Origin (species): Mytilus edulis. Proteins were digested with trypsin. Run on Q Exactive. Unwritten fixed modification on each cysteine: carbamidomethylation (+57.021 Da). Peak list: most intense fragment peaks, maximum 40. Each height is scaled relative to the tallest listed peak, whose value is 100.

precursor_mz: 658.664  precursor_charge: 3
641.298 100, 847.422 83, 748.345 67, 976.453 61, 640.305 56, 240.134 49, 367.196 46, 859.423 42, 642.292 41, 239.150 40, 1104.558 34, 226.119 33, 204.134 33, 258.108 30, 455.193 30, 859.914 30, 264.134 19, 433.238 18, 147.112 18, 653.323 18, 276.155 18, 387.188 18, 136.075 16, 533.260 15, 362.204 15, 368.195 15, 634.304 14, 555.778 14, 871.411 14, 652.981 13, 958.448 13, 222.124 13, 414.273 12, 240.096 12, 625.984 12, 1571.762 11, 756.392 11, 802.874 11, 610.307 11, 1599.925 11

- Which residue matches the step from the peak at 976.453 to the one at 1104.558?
  The match is lysine (K): gap 128.105, residue mass 128.095.

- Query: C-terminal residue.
  It is lysine (K).

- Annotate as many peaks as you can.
  y1 147.112
b2-H2O 239.150
internal EQ-H2O 240.096
b2-NH3 240.134
internal EQ 258.108
y2 276.155
y3-NH3 387.188
y4 533.260
b9-NH3++ 555.778
b5-NH3 610.307
y5 634.304
precursor-NH3+++ 652.981
y6 748.345
b6 756.392
y13++ 802.874
y7 847.422
y14++ 859.423
y8-H2O 958.448
y8 976.453
y9 1104.558

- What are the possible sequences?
  KQIEQENKEVNTEQEK
Match confidence: 99%
Runners-up: none found

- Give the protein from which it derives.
  CRYAB (MEDL_63267, A0A8S3VBZ7), residues 189 to 204.

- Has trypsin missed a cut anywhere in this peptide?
  Cleavage was missed after K1 and K8, for a total of 2.

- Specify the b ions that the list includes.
  b6.